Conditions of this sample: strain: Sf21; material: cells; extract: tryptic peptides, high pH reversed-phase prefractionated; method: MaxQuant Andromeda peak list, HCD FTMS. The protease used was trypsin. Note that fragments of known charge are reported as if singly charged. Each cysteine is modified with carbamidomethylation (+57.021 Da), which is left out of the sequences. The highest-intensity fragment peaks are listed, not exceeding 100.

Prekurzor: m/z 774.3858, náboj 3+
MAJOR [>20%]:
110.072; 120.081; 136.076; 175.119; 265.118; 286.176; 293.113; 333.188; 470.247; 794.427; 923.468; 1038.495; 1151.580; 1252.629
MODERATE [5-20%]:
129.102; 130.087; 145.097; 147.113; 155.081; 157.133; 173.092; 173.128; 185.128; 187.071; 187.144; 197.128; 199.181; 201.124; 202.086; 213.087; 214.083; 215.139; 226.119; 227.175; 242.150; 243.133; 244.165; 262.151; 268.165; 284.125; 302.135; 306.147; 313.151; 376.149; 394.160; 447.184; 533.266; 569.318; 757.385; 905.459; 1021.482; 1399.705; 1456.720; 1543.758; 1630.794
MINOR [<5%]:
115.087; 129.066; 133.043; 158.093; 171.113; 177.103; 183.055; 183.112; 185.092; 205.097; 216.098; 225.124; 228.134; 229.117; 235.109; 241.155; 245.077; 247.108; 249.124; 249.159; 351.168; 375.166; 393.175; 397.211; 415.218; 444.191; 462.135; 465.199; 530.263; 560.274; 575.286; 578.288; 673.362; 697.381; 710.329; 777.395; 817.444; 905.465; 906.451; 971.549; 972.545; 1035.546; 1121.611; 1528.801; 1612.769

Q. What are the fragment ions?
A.
imm. H	110.072
imm. F	120.081
imm. Y	136.076
internal-TA-28	145.097
internal-TA-18	155.081
internal-AL-28	157.133
y1-17	158.093
internal-TA	173.092
internal-LS-28	173.128
y1	175.119
internal-GF-28	177.103
internal-LS-18	183.112
internal-AL	185.128
internal-TL-28	187.144
internal-TL-18	197.128
internal-LL-28	199.181
internal-LS	201.124
internal-GF	205.097
internal-TL	215.139
internal-PQ	226.119
internal-LL	227.175
internal-QV	228.134
internal-LD	229.117
internal-DE	245.077
internal-FT	249.124
y2	262.151
a2	265.118
internal-TAL-18	268.165
internal-ETA-18	284.125
internal-TAL	286.176
b2	293.113
internal-ETA	302.135
internal-GFT	306.147
y3	333.188
b3-18	376.149
internal-SGFT	393.175
b3	394.160
internal-ETAL	415.218
b4-18	447.184
b4	465.199
y4	470.247
b5-18	560.274
y5	569.318
b5	578.288
b6-18	673.362
y6	697.381
y7-17	777.395
y7	794.427
y8-18	905.459
y8-17	906.451
y8	923.468
y9-17	1021.482
y9	1038.495
y10	1151.580
y11	1252.629
y12	1399.705
y13	1456.720
y14	1543.758
y15-18	1612.769
y15	1630.794

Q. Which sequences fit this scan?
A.
1. YETALLSSGFTLDEPQVHASR, 99%

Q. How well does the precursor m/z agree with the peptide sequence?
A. +0.9 ppm, based on a calculated m/z of 774.3851.

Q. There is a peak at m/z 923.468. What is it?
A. The peak at m/z 923.468 is y8: the last 8 residues (EPQVHASR), charge 1+.